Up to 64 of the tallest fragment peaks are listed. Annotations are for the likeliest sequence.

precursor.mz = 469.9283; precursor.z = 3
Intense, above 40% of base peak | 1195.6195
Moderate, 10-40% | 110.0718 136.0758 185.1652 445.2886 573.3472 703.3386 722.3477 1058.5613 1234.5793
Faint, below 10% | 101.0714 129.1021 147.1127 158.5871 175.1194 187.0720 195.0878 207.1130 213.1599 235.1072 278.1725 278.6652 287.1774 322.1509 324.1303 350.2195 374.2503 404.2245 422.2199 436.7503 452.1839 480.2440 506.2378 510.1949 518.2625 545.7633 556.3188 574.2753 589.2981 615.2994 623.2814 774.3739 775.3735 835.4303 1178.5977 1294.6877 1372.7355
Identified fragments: y1 +R = 175.1194, y3 +AK = 374.2503, y4 +A = 445.2886, y5 +Q = 573.3472, y5++ = 287.1774, y8++ +EGL = 436.7503, y10 +GE = 1058.5613, y11 +H = 1195.6195, y12 +V = 1294.6877, b2 +LV = 213.1599, b3 +H = 350.2195, b7 = 722.3477, b8 +L = 835.4303, y5-NH3 = 556.3188, y5-NH3++ = 278.6652, y11-NH3 = 1178.5977, a2 = 185.1652, int. GE = 187.0720, int. HG = 195.0878, int. HGE = 324.1303, Imm-Q = 101.0714, Imm-H = 110.0718
Leading candidate: LVHGEEGLQAAKR
Assignment confidence: 0.99
Next best: none
Molecular formula: C60H102N20O19; Explained intensity: 72%; Bond coverage: 9 of 12; Protein: Tyrosine--tRNA ligase (tyrS, P0AGK0); Residues: 310-322; Protein's organism: Escherichia coli; Measured neutral mass: 1406.763 Da; Order not shown by the fragments: G4-E5, E6-G7, A11-K12

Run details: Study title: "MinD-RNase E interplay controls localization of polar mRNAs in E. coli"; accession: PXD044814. Source species: Escherichia coli. Sample conditions: strain: chi1488 (minicell-producing); material: minicells (cell poles); extract: anti-GFP pull-down of MS2-GFP-bound RNA, on-bead tryptic digest. Cleaved with trypsin. The measurements were made on Q Exactive Plus. Peaks come from MaxQuant's processed lists, in which most multiply charged fragments are given as 1+.